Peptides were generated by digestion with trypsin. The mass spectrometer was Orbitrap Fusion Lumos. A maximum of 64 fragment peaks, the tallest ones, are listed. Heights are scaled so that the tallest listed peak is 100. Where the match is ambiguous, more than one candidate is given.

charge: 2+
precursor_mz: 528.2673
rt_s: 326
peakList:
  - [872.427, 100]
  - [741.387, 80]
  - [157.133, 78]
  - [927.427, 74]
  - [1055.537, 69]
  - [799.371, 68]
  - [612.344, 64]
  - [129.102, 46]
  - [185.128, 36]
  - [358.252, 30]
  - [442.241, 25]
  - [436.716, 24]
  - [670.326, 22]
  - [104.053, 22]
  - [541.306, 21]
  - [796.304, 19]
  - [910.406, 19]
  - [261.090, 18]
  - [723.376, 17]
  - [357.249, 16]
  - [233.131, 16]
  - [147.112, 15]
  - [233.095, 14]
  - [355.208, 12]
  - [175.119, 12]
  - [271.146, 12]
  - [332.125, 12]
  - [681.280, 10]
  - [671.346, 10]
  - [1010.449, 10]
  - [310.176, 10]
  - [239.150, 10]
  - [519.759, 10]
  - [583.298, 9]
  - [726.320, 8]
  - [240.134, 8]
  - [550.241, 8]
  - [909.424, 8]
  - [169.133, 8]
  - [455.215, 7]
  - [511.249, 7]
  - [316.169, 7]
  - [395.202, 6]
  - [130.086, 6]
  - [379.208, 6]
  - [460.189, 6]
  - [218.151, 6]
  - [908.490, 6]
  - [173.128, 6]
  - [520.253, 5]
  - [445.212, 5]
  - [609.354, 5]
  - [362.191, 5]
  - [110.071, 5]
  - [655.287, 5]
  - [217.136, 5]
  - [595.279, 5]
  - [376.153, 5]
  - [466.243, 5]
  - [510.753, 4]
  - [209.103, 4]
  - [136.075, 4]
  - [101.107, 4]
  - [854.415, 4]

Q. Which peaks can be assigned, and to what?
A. [(175.119, "y1"), (379.208, "y3"), (583.298, "y5"), (670.326, "y6"), (799.371, "y7"), (927.427, "y8"), (909.424, "y8-18"), (910.406, "y8-17"), (455.215, "y8-18^2+"), (239.150, "b2-18"), (240.134, "b2-17"), (101.107, "a1")]

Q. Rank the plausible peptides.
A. KQESGFGFR
Probability: 99%

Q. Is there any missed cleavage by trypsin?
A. Uncut after K1; total 1.

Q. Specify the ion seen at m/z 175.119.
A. m/z 175.119 is assigned as y1, that is, the last residue (R), charge 1+.

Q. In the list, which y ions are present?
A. y1, y3, y5, y6, y7 and y8.

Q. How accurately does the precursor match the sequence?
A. Error in ppm: +0.4 (calculated m/z 528.2671).